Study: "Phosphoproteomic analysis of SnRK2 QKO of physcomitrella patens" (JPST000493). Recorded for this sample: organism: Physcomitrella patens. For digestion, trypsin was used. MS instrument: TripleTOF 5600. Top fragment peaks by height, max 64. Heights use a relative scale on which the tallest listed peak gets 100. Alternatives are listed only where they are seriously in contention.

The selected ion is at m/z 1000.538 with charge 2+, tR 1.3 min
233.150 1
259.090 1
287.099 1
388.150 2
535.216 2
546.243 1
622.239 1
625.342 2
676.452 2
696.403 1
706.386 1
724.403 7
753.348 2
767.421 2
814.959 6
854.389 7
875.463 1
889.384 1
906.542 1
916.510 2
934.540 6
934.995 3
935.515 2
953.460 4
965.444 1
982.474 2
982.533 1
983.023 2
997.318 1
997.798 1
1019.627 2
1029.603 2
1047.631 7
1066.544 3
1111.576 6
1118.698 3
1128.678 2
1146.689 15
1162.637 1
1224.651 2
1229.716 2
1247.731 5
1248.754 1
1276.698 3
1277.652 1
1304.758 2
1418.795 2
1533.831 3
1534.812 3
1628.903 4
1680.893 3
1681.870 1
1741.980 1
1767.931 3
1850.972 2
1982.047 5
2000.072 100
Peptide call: FYGILLGGILVMYEFHK (low)
Identified fragments: 2000.072 = p+; 1146.689 = b11+; 1047.631 = b10+; 854.389 = y6+; 934.540 = b9+; 953.460 = y7+; 1066.544 = y8+; 1118.698 = a11+; 1128.678 = b11-H2O+; 1019.627 = a10+; 1029.603 = b10-H2O+